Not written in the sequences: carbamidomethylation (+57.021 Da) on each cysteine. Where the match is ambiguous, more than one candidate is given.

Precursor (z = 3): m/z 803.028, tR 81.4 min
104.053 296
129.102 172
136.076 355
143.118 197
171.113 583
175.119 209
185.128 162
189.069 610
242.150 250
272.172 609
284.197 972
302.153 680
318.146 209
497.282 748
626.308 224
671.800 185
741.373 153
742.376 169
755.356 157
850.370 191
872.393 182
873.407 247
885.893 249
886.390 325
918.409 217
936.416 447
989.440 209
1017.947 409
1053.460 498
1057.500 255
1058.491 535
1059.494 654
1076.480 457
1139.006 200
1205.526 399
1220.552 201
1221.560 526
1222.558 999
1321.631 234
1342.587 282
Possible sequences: no reliable match
Observed mass: 2406.062 Da

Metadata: The sample analysed here came from Dreissena rostriformis bugensis. Sample details: material: digestive gland. Protein digestion was performed with trypsin. Analysis was carried out on Q Exactive HF-X.